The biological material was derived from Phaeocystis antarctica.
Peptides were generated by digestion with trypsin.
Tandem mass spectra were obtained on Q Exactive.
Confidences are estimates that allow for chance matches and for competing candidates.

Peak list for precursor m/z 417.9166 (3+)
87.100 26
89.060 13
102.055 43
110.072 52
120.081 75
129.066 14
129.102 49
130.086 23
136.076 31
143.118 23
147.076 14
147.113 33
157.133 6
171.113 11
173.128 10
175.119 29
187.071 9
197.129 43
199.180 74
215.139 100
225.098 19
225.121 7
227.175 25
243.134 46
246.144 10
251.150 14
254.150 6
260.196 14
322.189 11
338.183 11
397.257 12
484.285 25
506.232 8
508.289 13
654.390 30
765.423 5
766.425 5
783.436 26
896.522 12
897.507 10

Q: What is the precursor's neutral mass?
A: 1250.728 Da, i.e. (m/z − 1.00728) × 3.

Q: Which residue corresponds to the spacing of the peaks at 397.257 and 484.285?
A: The residue mass of serine (S) is 87.032, which matches the gap of 87.028.

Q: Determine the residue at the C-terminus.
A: Lysine [K].

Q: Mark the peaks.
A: imm. E 102.055, imm. H 110.072, y1-18 129.102, y1-17 130.086, y1 147.113, a2 199.180, b2 227.175, y2 260.196, internal LSH 338.183, y3 397.257, y4 484.285, y6 654.390, y7-18 765.423, y7-18 iso1 766.425, y7 783.436, y8 896.522

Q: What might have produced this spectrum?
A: ILEIEGLSHLK - very strong

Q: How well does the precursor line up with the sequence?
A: Using the theoretical m/z of 417.9151, one obtains an error of +3.6 ppm.

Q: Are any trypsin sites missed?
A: There are none.

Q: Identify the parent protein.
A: aconitate hydratase (PANT1444_LOCUS17584, A0A7S0HWX6), residues 613 to 623.

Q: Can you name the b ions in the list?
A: b2.